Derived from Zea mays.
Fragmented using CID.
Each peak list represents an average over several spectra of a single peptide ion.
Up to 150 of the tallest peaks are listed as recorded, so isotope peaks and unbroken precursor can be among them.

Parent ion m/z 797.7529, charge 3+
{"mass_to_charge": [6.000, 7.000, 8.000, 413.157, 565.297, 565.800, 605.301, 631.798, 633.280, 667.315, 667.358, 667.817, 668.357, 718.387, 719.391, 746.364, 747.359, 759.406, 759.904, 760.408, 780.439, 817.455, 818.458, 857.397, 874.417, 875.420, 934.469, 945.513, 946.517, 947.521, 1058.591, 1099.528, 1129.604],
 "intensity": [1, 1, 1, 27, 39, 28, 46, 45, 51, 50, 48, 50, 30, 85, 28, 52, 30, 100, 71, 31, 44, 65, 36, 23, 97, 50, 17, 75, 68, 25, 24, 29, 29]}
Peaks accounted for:
  605.301 y5
  718.387 y6
  817.455 y7
  945.513 y8
  1058.591 y9
  759.406 y13^2
  633.280 b5
  746.364 b6
  874.417 b7
  1099.528 b9
  857.397 b7-NH3
  719.391 y6 13C
  747.359 b6 13C
  759.904 y13^2 13C
  760.408 y13^2 13C2
  818.458 y7 13C
  875.420 b7 13C
  946.517 y8 13C
  947.521 y8 13C2
Likeliest peptide: IFNEEIQPQYAIQVLDELTK
ID confidence: 99%
Explained intensity: 71%; From protein: Acetolactate synthase 2, chloroplastic (ALS2, Q41769); Protein's organism: Zea mays